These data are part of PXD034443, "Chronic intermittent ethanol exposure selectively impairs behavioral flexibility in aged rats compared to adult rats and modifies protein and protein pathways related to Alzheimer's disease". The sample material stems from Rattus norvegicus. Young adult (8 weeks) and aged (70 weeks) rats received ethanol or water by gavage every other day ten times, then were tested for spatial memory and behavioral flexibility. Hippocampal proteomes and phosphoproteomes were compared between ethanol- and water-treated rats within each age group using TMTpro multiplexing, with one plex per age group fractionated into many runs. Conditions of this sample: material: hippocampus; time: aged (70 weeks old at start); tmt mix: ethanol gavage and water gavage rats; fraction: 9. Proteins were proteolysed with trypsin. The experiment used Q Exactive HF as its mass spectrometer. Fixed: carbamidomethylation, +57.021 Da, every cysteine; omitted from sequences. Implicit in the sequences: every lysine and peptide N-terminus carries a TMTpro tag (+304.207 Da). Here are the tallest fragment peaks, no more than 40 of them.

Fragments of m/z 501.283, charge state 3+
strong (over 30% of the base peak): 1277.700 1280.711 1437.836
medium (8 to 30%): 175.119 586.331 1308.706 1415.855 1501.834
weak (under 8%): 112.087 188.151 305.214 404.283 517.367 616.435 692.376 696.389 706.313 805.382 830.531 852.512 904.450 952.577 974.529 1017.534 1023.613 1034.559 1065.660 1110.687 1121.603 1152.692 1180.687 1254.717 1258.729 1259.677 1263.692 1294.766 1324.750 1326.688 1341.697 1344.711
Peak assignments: {"112.087": "imm(R-NH3)", "175.119": "y1", "305.214": "intact tag", "404.283": "b1", "517.367": "b2", "586.331": "y5-CH4SO", "616.435": "b3", "852.512": "b5", "1034.559": "y9-CH4SO", "1152.692": "a8", "1180.687": "b8", "1501.834": "prec"}
Peptide: VLVVDQLSM(ox)R + a sodium ion in place of a proton (+21.982 Da) (site open) (possible)
Measured neutral mass: 1500.827 Da